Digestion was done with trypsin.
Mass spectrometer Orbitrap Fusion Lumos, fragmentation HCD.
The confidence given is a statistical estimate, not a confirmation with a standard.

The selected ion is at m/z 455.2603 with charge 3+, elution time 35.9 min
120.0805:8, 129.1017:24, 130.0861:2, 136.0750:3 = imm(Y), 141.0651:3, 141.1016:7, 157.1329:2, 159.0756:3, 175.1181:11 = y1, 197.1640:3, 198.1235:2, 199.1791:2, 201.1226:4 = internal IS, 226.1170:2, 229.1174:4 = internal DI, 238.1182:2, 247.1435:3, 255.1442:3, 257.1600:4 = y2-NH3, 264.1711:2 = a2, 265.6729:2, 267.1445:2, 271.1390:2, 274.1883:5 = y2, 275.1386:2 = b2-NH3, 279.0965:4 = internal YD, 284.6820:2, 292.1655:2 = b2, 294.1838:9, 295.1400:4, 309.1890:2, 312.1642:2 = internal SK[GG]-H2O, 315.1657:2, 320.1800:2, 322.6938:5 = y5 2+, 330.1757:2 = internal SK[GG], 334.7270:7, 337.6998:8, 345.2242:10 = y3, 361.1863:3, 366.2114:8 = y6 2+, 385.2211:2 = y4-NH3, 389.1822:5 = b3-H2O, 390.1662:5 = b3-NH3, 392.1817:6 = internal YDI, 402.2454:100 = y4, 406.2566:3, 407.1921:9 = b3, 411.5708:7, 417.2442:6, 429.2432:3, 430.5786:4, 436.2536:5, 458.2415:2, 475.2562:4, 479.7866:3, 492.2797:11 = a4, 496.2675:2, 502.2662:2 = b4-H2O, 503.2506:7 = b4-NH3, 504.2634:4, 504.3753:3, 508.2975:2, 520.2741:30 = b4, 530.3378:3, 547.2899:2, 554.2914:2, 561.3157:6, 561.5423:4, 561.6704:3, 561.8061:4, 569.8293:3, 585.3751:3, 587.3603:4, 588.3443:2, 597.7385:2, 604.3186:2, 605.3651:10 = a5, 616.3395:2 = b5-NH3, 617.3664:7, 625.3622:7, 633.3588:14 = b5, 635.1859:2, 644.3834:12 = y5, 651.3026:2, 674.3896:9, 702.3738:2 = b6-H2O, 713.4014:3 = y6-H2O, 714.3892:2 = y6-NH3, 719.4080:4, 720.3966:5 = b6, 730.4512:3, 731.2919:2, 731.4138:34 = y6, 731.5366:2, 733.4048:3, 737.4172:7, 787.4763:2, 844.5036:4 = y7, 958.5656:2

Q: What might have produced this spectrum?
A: KYDIISK[GG]GAVR [0.99]